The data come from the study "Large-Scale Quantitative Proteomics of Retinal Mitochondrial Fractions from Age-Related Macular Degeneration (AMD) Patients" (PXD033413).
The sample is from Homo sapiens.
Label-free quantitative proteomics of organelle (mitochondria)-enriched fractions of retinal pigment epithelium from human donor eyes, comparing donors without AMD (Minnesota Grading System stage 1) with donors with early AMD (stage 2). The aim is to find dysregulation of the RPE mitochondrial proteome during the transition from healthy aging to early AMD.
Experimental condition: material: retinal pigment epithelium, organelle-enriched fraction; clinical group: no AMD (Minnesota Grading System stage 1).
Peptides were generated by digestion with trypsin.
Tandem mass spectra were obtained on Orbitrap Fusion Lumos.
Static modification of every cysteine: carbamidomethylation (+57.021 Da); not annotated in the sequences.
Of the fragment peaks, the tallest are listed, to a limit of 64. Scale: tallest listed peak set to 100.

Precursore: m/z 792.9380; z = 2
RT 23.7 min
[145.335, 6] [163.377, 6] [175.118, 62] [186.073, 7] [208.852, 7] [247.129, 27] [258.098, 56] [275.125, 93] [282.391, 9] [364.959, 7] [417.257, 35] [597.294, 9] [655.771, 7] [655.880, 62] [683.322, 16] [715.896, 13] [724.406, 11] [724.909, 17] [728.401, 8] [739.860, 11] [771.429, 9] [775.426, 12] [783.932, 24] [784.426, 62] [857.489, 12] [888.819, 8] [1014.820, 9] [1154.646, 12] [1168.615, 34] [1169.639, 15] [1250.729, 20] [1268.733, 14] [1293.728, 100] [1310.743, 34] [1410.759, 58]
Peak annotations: 175.12 (y(1)); 417.26 (y(4)); 857.49 (y(8)); 1310.74 (y(12)); 655.88 (y(12)++); 724.41 (y(13)++); 275.13 (b(2)); 728.40 (b(6)); 1168.62 (b(10)); 1410.76 (b(13)); 1293.73 (y(12)-NH3); 715.90 (y(13)-NH3++); 247.13 (a(2)); 783.93 (precursor-H2O++); 784.43 (precursor-NH3++); 724.91 (y(13)++ M+1)
ID: HHPSIRPTLEGGKR, strong, 90%
Monoisotopic mass: 1583.8645 Da
Mass error: -1.9 ppm
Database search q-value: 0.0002
Source protein: Electron transfer flavoprotein-ubiquinone oxidoreductase, mitochondrial (ETFDH, Q16134)
Protein positions: 345-358
Protein's organism: Homo sapiens
Observed mass: 1583.861 Da
Order not fixed by the main ion series: P3-R6, P7-E10, G11-K13